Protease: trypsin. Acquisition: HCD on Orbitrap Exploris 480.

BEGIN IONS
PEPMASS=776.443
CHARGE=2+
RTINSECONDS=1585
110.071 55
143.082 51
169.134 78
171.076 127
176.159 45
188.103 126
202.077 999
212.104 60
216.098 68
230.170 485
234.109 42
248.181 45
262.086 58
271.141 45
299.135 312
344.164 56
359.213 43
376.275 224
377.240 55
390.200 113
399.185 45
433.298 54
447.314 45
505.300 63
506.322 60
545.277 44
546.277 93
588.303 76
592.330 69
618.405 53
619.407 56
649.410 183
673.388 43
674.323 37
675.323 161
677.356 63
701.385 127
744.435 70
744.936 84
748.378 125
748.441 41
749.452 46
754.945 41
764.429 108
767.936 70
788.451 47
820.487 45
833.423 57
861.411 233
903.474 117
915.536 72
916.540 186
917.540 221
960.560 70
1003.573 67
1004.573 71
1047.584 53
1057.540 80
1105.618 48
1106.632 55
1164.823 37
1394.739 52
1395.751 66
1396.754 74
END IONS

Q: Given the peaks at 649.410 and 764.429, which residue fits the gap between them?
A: Peak-to-peak difference 115.019; matches asparagine (N) with deamidation, residue mass 115.027.

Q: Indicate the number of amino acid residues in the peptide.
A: Residue count: 10.

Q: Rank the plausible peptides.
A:
1. (tmt)-FQSPVN(deam)TTAK(tmt): 99%

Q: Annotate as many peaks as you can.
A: 230.170 [cleaved tag], 376.275 [y1], 649.410 [y4], 903.474 [b6], 764.429 [y5], 960.560 [y7], 767.936 [prec-NH3²⁺], 592.330 [b3], 505.300 [b2], 377.240 [b1], 1047.584 [y8], 788.451 [b5], 447.314 [y2]

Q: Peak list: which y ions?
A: y1, y2, y4, y5, y7 and y8.

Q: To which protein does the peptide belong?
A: Thioredoxin (AOB46_17495, A0A0N1KR97, Chryseobacterium indologenes), residues 306 to 315; number of other genes with the same peptide: 2.

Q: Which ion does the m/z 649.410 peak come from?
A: That's y4 at m/z 649.410, in other words the last 4 residues (TTAK), charge 1+.